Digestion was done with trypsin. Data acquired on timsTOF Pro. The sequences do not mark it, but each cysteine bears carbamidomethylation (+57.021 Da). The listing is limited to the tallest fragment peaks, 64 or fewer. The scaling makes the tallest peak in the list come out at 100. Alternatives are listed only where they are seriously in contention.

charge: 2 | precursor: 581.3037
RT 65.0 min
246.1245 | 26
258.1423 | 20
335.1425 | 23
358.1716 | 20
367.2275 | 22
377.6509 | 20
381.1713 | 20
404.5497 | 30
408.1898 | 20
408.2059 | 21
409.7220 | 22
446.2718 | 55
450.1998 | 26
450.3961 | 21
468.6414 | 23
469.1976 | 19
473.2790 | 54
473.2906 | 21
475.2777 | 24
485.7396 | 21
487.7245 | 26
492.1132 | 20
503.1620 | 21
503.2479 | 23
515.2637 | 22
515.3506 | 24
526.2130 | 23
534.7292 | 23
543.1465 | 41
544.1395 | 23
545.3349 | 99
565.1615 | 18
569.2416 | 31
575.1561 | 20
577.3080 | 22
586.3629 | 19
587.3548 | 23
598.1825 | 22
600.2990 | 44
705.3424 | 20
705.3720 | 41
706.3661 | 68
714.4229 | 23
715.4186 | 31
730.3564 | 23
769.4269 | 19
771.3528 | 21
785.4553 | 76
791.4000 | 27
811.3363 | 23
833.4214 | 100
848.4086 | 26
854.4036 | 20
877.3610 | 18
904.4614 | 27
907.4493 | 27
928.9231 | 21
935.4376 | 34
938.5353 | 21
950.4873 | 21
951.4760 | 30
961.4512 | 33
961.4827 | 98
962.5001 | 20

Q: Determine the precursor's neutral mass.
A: 1160.593 Da, the result of (m/z minus 1.00728) times 2.

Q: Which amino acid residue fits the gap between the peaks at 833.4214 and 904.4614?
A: A difference of 71.0400 is observed; it matches alanine (A), residue mass 71.0371.

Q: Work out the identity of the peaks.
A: b3 (258.1423), y7-18^2+ (408.2059), y4 (446.2718), y5 (545.3349), y6 (705.3720), y7 (833.4214), y8 (904.4614), y9 (961.4827)

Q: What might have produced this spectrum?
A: SLGAQCVIASR
Chance of being right: 0.99

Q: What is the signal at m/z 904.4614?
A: The ion y8 gives the peak at m/z 904.4614; it corresponds to the last 8 residues (AQCVIASR), charge 1+.

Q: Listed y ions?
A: y4, y5, y6, y7, y8 and y9.